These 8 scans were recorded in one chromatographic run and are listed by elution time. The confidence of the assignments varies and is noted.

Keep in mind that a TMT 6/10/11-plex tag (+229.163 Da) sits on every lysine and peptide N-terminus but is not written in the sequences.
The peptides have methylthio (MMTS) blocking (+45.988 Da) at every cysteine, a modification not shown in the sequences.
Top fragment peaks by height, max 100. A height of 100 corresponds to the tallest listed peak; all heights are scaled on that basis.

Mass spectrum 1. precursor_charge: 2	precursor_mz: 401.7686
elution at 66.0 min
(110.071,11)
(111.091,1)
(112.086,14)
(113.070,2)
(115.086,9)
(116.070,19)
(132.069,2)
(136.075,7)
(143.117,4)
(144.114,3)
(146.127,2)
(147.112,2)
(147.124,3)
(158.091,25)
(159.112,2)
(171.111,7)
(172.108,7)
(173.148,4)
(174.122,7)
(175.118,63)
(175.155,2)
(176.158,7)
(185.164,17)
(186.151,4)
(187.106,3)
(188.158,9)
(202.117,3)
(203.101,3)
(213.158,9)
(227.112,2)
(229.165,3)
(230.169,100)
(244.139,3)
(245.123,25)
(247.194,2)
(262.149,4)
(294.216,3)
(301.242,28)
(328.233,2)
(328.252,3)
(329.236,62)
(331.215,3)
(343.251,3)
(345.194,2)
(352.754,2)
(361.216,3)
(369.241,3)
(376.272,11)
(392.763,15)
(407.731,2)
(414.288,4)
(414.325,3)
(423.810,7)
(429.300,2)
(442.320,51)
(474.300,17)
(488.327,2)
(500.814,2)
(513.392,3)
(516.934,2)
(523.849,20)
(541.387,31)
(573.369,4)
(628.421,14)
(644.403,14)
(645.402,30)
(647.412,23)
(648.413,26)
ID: no peptide assigned
Neutral mass: 801.523 Da

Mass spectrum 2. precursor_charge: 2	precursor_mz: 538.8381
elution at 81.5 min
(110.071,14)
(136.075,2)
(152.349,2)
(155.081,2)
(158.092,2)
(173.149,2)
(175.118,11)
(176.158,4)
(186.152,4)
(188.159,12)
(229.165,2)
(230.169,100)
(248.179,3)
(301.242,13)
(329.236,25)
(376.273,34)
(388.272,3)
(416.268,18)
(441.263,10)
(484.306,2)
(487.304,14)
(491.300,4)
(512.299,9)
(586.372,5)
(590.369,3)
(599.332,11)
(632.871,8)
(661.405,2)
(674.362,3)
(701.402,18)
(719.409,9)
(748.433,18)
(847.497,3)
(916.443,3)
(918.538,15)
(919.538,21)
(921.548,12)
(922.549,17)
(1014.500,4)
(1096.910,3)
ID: none found
Neutral mass: 1075.662 Da

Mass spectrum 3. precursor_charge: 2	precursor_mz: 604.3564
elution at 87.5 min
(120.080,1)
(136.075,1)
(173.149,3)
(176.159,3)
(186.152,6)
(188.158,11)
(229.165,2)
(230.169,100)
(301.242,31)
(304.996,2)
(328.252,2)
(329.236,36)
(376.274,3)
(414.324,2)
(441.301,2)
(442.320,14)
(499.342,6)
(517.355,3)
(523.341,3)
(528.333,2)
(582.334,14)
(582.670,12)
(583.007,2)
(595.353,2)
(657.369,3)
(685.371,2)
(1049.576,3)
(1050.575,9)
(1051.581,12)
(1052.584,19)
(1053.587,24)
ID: unassigned
Neutral mass: 1206.698 Da

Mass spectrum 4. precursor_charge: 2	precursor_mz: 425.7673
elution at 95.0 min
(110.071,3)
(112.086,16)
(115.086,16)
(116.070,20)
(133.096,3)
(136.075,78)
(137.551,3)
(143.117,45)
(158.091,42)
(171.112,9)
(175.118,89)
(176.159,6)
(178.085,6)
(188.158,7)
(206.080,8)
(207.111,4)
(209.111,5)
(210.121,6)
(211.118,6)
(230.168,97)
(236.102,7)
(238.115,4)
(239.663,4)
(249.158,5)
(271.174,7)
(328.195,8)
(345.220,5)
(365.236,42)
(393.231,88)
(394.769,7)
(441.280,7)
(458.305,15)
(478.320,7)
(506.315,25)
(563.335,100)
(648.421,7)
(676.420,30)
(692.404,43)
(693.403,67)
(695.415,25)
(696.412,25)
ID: none found
Neutral mass: 849.520 Da

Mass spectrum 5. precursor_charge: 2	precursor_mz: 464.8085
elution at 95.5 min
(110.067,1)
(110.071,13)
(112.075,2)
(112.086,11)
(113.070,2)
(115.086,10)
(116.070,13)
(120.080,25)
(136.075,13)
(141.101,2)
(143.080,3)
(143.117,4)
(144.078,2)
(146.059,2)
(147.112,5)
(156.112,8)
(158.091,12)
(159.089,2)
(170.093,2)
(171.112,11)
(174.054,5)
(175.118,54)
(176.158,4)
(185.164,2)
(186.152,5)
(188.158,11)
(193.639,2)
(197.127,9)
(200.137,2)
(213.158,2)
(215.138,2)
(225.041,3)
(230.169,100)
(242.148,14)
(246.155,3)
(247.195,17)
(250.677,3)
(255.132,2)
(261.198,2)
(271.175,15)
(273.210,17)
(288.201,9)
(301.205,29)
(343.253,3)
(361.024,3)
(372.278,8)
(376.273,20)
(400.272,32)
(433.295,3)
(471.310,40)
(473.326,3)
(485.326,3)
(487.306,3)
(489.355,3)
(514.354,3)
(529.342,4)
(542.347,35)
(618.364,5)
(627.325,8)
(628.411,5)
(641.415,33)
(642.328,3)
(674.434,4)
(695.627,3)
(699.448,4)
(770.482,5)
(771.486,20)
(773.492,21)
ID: no peptide assigned
Neutral mass: 927.602 Da

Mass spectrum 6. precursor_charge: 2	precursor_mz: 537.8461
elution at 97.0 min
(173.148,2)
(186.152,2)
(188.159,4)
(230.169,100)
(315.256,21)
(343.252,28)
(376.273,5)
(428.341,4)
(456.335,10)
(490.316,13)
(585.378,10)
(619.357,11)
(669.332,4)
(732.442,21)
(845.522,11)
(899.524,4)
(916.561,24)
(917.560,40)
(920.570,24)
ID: no reliable match
Neutral mass: 1073.678 Da

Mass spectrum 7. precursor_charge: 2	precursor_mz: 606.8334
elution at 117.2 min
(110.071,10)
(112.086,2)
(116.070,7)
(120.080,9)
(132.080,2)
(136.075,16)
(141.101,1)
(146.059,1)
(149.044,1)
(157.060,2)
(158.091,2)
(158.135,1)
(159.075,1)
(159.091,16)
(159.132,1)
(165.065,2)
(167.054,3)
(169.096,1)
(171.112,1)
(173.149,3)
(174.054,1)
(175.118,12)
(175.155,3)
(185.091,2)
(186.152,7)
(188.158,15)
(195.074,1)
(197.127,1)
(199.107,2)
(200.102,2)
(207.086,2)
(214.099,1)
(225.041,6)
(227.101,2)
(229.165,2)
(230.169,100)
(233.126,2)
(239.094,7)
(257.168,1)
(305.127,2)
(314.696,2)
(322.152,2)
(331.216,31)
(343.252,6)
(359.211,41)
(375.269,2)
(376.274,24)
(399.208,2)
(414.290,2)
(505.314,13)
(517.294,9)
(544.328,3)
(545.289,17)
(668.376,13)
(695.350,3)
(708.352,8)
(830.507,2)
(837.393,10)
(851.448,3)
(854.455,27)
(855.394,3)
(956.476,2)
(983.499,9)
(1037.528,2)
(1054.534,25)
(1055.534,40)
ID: no peptide assigned
Neutral mass: 1211.652 Da

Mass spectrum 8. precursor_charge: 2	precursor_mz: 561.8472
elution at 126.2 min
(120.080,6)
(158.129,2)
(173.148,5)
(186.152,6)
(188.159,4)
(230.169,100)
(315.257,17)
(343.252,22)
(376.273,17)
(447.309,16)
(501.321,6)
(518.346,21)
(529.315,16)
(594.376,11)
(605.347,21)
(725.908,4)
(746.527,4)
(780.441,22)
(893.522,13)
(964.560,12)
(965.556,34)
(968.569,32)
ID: not identified
Neutral mass: 1121.680 Da

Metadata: The study covers Mus musculus and Rattus norvegicus. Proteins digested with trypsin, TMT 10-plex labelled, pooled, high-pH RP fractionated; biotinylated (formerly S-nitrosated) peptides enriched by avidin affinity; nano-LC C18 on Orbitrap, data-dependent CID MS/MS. The protease used was trypsin. The instrument used was Q Exactive HF.